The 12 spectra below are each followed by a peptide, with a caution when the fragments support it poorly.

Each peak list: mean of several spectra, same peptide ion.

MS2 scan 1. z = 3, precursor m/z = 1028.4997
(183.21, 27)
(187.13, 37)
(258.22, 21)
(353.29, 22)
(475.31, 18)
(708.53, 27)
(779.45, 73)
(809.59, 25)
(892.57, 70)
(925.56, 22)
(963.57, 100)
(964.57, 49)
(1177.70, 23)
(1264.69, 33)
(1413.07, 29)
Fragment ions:
  475.31 y4
  779.45 y7 +C[Carbamidomethyl]GS
  892.57 y8 +L
  963.57 y9 +A
  1177.70 y11 +TI
  1264.69 y12 +S
  809.59 b15++
  187.13 a2
  258.22 a3 or y2-NH3
  964.57 y9 isotope
Proposed sequence: VDASC[Carbamidomethyl]STFILVHSSLAMSTIALC[Carbamidomethyl]GSEAQK (highly likely)

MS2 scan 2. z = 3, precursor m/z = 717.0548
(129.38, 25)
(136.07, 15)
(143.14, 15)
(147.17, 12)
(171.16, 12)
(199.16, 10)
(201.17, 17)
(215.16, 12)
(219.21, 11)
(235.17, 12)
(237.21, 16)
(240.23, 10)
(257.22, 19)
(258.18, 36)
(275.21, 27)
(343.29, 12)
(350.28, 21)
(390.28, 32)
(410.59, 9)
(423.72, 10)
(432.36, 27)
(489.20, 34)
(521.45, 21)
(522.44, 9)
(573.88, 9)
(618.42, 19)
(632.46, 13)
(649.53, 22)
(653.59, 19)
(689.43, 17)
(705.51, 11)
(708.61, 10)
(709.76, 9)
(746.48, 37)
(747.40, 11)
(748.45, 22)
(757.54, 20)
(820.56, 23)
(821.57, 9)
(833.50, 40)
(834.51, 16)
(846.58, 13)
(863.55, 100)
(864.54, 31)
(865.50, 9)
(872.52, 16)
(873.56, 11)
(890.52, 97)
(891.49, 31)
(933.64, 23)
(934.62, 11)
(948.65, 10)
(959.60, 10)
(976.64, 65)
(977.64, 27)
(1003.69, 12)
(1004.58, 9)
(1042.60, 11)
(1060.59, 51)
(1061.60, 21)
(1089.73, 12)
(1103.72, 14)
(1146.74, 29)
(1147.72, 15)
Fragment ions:
  147.17 y1 +K
  275.21 y2 +Q
  390.28 y3 +D
  618.42 y5 +EV
  689.43 y6 +A
  746.48 y7 +G
  833.50 y8 +S
  890.52 y9 +G
  1003.69 y10 +L
  1060.59 y11 +G
  237.21 b2 +VH
  350.28 b3 +L
  649.53 b5 +K[Acetyl]Q[Deamidated]
  748.45 b6 +V
  863.55 b7 +D
  432.36 b7++
  976.64 b8 +I
  1089.73 b9 +I
  1146.74 b10 +G
  573.88 b10++
  257.22 y2-H2O
  258.18 y2-NH3
  872.52 y9-H2O
  1042.60 y11-H2O
  219.21 b2-H2O
  632.46 b5-NH3
  959.60 b8-NH3
  757.54 b15-H2O++
  489.20 b8++ or y4
  747.40 y7 isotope
  834.51 y8 isotope
  864.54 b7 isotope
  873.56 y9-H2O isotope
  891.49 y9 isotope
  977.64 b8 isotope
  1004.58 y10 isotope
  1061.60 y11 isotope
  1147.72 b10 isotope
Proposed sequence: VHLK[Acetyl]Q[Deamidated]VDIIGLGSGAEVDQK (almost certain)

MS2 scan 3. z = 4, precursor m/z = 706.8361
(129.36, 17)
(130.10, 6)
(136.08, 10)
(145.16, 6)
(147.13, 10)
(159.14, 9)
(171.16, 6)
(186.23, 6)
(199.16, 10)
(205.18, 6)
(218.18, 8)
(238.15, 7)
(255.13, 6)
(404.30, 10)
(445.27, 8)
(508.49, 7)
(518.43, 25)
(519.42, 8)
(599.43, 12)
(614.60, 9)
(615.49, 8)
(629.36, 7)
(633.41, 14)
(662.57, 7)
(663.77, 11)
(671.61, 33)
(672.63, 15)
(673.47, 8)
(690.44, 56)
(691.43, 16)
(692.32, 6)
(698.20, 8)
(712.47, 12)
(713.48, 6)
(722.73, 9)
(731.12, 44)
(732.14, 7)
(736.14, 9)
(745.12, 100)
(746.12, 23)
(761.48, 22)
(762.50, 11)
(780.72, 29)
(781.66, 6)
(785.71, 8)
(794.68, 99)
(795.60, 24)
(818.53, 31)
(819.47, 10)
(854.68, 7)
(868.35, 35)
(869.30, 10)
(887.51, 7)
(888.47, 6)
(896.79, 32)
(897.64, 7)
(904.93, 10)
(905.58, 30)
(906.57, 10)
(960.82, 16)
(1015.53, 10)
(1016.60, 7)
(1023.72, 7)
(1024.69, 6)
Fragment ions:
  147.13 y1 +K
  218.18 y2 +A
  404.30 y3 +W
  518.43 y4 +N
  633.41 y5 +N[Deamidated]
  690.44 y6 +G
  761.48 y7 +A
  818.53 y8 +G
  905.58 y9 +S
  145.16 b2 +SG
  599.43 b6
  712.47 b7 +I
  614.60 b11++
  671.61 b12++ +N
  745.12 b13++ +F
  794.68 b14++ +V
  868.35 b15++ +F
  896.79 b16++ +G
  960.82 b17++ +Q
  736.14 b13-H2O++
  1023.72 b19-H2O++
  1015.53 b9 or y10-H2O
  136.08 Y immonium
  159.14 W immonium
  519.42 y4 isotope
  691.43 y6 isotope
  713.48 b7 isotope
  762.50 y7 isotope
  819.47 y8 isotope
  906.57 y9 isotope
Proposed sequence: SGPYGHIFRPDNFVFGQSGAGN[Deamidated]NWAK (about even) or SGPYGHIFRPDNFVFGQSGAGNN[Deamidated]WAK (about even)
The site of the modification is ambiguous.

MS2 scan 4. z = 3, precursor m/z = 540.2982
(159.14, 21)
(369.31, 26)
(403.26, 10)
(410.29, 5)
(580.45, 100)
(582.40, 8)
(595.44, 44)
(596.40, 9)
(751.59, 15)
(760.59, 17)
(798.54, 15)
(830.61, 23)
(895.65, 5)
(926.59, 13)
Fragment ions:
  595.44 y5
  926.59 y8 +ETT
  760.59 y13++
  369.31 b3 +VLR
  580.45 b5 +PN
  751.59 y13-H2O++
  895.65 a8
  596.40 y5 isotope
Proposed sequence: VLRPNLETTSVDFK (highly likely)

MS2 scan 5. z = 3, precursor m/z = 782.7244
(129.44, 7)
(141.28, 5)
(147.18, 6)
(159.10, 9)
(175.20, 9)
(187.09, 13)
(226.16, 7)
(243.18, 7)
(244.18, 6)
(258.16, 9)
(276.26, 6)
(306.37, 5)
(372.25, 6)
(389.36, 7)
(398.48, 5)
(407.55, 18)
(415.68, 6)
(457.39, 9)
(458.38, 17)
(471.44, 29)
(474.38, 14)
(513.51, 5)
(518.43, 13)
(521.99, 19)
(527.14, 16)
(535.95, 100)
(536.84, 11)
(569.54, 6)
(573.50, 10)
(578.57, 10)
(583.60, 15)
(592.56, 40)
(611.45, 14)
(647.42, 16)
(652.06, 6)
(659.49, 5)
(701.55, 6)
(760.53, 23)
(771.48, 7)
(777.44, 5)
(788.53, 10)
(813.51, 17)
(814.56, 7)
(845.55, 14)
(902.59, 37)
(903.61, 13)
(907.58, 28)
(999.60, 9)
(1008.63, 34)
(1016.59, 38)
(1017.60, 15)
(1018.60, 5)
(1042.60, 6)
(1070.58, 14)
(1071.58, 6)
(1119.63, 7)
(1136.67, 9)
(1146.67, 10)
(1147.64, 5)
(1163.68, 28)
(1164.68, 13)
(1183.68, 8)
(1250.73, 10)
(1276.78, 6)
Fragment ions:
  175.20 y1 +R
  458.38 y4 +ALV
  573.50 y5 +D
  701.55 y6 +Q
  788.53 y7 +S
  845.55 y8 +G
  902.59 y9 +G
  1016.59 y10 +N
  1163.68 y11 +F
  1276.78 y12 +L
  474.38 b4
  611.45 b5 +H
  306.37 b5++
  813.51 b7 +SD
  407.55 b7++
  471.44 b8++ +Q
  1070.58 b9 +E
  535.95 b9++
  1183.68 b10 +L
  592.56 b10++
  999.60 y10-NH3
  1146.67 y11-NH3
  457.39 b4-NH3
  583.60 b10-H2O++
  1042.60 a9
  903.61 y9 isotope
  1017.60 y10 isotope
  1071.58 b9 isotope
  1147.64 y11-NH3 isotope
  1164.68 y11 isotope
Proposed sequence: RGLFHSDQELFNGGSQDALVR (almost certain)

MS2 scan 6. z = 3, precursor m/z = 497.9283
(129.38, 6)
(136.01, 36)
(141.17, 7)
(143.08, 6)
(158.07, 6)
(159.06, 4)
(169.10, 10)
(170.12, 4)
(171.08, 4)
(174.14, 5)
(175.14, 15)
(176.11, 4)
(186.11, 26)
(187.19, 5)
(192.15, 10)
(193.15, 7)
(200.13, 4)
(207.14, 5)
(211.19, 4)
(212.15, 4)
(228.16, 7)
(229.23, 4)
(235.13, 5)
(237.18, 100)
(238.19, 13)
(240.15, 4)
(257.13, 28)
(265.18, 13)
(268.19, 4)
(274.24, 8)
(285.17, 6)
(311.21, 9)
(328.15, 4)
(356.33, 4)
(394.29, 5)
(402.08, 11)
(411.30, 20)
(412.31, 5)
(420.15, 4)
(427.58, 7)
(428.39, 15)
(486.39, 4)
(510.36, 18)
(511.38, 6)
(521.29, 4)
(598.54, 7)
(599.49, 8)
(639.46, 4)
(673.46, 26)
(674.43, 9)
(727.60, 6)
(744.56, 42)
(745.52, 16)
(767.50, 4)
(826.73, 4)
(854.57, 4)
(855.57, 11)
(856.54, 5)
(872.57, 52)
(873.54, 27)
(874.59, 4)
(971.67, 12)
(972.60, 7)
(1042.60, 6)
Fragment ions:
  175.14 y1 +R
  274.24 y2 +V
  411.30 y3 +H
  510.36 y4 +V
  673.46 y5 +Y
  744.56 y6 +A
  872.57 y7 +Q
  971.67 y8 +V
  486.39 y8++
  1042.60 y9 +A
  265.18 b2 +TY
  521.29 b5 +ANA
  257.13 y2-NH3
  394.29 y3-NH3
  237.18 a2
  136.01 Y immonium
  412.31 y3 isotope
  511.38 y4 isotope
  674.43 y5 isotope
  745.52 y6 isotope
  873.54 y7 isotope
  972.60 y8 isotope
Proposed sequence: TYANAVQAYVHVR (almost certain)

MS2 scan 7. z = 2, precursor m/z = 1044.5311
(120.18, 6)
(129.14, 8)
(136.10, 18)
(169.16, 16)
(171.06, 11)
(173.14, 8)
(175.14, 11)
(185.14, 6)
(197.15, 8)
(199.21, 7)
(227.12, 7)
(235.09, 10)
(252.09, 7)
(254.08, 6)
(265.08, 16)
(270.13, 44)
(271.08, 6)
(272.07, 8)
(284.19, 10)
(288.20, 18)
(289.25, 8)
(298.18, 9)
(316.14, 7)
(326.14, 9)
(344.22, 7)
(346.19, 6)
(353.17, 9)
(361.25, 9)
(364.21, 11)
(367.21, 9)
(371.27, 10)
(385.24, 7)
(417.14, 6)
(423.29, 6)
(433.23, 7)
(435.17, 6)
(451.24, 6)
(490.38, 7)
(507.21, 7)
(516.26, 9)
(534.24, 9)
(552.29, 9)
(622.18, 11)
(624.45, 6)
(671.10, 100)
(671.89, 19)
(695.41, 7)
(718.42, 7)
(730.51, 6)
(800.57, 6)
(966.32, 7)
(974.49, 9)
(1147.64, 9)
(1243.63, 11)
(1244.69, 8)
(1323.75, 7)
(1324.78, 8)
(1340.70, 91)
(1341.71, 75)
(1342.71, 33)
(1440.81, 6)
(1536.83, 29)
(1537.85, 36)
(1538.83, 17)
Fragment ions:
  175.14 y1 +R
  361.25 y2 +W
  974.49 y8
  1243.63 y11 +PTA
  1340.70 y12 +P
  671.10 y12++
  1536.83 y14 +PV
  288.20 b3 +STV
  451.24 b4 +Y
  552.29 b5 +T
  344.22 y2-NH3
  1323.75 y12-NH3
  171.06 b2-H2O
  270.13 b3-H2O
  433.23 b4-H2O
  534.24 b5-H2O
  730.51 b7-H2O
  423.29 a4
  136.10 Y immonium
  1244.69 y11 isotope
  1341.71 y12 isotope
Proposed sequence: STVYTPVPPTAGAEAWVWR (highly likely)

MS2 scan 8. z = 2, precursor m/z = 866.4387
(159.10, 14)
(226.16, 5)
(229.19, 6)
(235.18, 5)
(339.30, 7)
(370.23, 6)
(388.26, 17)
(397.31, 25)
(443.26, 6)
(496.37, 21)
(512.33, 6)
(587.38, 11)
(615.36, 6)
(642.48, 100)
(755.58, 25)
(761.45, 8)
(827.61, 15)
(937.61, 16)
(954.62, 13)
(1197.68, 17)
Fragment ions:
  642.48 y6
  755.58 y7 +L
  954.62 y9 +QA
  1197.68 y11 +NE
  388.26 b3 +SWN
  229.19 y2-NH3
  937.61 y9-NH3
  370.23 b3-H2O
  761.45 b6-NH3
  159.10 W immonium
Proposed sequence: SWNFNEQALPADLVK (highly likely)

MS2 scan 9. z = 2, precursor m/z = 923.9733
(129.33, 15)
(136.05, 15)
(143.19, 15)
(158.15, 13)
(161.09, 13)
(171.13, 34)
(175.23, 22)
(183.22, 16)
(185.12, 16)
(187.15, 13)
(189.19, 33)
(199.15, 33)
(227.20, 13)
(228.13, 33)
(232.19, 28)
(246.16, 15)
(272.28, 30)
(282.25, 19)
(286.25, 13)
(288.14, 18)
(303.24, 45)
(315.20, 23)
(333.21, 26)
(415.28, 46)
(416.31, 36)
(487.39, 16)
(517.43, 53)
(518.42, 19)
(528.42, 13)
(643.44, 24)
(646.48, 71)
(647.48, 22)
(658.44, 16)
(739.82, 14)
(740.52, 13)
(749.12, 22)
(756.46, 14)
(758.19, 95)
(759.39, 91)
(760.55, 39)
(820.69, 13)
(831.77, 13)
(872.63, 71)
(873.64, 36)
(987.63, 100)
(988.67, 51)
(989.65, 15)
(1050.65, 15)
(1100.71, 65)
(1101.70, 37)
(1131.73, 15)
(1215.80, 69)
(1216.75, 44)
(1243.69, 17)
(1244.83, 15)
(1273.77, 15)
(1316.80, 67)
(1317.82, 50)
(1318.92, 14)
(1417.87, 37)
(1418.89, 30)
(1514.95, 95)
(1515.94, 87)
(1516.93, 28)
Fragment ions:
  175.23 y1 +R
  232.19 y2 +G
  303.24 y3 +A
  517.43 y5 +TI
  646.48 y6 +E
  872.63 y8 +LL
  987.63 y9 +D
  1100.71 y10 +L
  1215.80 y11 +D
  1316.80 y12 +T
  1417.87 y13 +T
  1514.95 y14 +P
  758.19 y14++
  189.19 b2 +ST
  246.16 b3 +G
  333.21 b4 +S
  158.15 y1-NH3
  286.25 y3-NH3
  749.12 y14-H2O++
  171.13 b2-H2O
  228.13 b3-H2O
  315.20 b4-H2O
  161.09 a2
  518.42 y5 isotope
  647.48 y6 isotope
  873.64 y8 isotope
  988.67 y9 isotope
  1101.70 y10 isotope
  1216.75 y11 isotope
  1317.82 y12 isotope
  1418.89 y13 isotope
  1515.94 y14 isotope
Proposed sequence: STGSPTTDLDLLETIAGR (almost certain)

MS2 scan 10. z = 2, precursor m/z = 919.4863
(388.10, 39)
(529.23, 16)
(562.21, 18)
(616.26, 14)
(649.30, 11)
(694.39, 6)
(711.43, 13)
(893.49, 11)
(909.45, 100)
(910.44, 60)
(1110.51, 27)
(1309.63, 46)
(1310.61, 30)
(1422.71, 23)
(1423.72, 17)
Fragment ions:
  562.21 y5
  909.45 y8 +PLH
  1309.63 y12
  1422.71 y13 +L
  529.23 b5
  616.26 b6 +S
  711.43 b7-H2O
  694.39 b13-H2O++
  388.10 a4
  1310.61 y12 isotope
  1423.72 y13 isotope
Proposed sequence: SDNVLSLSIPLHEATNK (highly likely)

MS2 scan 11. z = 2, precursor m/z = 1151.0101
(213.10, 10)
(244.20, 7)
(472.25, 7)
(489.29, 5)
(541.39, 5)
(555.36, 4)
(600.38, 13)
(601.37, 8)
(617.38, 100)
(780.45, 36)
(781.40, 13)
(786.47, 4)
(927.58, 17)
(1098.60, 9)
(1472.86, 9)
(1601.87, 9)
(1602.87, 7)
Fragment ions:
  617.38 y5
  780.45 y6 +Y
  927.58 y7 +F
  1472.86 y12
  1601.87 y13 +E
  601.37 b6
  600.38 y5-NH3
  1098.60 y19-H2O++
  781.40 y6 isotope
  1602.87 y13 isotope
Proposed sequence: SADPDDVENNFGLFYPNMQK (highly likely)

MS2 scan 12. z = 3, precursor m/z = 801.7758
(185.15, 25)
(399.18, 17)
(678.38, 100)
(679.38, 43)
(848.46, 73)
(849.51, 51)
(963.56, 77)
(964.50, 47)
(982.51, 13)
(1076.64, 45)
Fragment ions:
  678.38 y6
  848.46 y8 +GI
  963.56 y9 +D
  1076.64 y10 +L
  982.51 b10-NH3
  679.38 y6 isotope
  849.51 y8 isotope
  964.50 y9 isotope
Proposed sequence: TVLGLDVTSIAGSLLDGIGEFLGR (about even)

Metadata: Sample from Zea mays. Note that fragmentation was by HCD. Fragment m/z values are accurate only to about 0.5.